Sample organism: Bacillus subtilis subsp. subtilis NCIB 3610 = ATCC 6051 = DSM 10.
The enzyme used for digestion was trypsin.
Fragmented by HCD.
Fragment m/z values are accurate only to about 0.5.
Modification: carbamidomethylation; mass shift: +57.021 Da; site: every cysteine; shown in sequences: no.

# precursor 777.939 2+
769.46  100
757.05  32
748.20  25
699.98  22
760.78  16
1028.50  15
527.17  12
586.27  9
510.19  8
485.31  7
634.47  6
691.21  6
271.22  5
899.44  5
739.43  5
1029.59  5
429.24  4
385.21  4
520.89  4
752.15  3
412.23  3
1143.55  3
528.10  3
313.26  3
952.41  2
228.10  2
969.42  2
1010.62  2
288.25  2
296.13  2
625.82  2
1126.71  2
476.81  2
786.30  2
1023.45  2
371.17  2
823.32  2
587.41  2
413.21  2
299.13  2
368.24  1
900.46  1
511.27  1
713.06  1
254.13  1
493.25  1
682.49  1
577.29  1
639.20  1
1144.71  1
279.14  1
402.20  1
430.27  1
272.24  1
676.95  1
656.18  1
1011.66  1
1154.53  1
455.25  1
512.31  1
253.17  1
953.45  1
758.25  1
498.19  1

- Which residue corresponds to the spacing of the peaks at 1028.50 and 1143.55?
  The gap amounts to 115.05; the matching residue is aspartate (D) at residue mass 115.03.

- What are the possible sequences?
    RRVDELAEALNLR (high, 99%)

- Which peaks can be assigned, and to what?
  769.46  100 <n/a>
757.05  32 <n/a>
748.20  25 <n/a>
699.98  22 <y12 2+>
760.78  16 <n/a>
1028.50  15 <y9>
527.17  12 <b4>
586.27  9 <y5>
510.19  8 <b4-NH3>
485.31  7 <b8 2+>
634.47  6 <n/a>
691.21  6 <n/a>
271.22  5 <y2-NH3>
899.44  5 <y8>
739.43  5 <n/a>
1029.59  5 <y9 isotope>
429.24  4 <n/a>
385.21  4 <n/a>
520.89  4 <n/a>
752.15  3 <n/a>
412.23  3 <b3>
1143.55  3 <y10>
528.10  3 <b4 isotope>
313.26  3 <b2>
952.41  2 <b8-NH3>
228.10  2 <n/a>
969.42  2 <b8>
1010.62  2 <y9-H2O>
288.25  2 <y2>
296.13  2 <b2-NH3>
625.82  2 <n/a>
1126.71  2 <n/a>
476.81  2 <n/a>
786.30  2 <n/a>
1023.45  2 <n/a>
371.17  2 <n/a>
823.32  2 <n/a>
587.41  2 <y5 isotope>
413.21  2 <n/a>
299.13  2 <n/a>
368.24  1 <n/a>
900.46  1 <y8 isotope>
511.27  1 <b4-NH3 isotope>
713.06  1 <n/a>
254.13  1 <n/a>
493.25  1 <n/a>
682.49  1 <n/a>
577.29  1 <n/a>
639.20  1 <n/a>
1144.71  1 <y10 isotope>
279.14  1 <n/a>
402.20  1 <n/a>
430.27  1 <n/a>
272.24  1 <n/a>
676.95  1 <n/a>
656.18  1 <n/a>
1011.66  1 <y9-H2O isotope>
1154.53  1 <n/a>
455.25  1 <n/a>
512.31  1 <n/a>
253.17  1 <n/a>
953.45  1 <b8-NH3 isotope>
758.25  1 <n/a>
498.19  1 <n/a>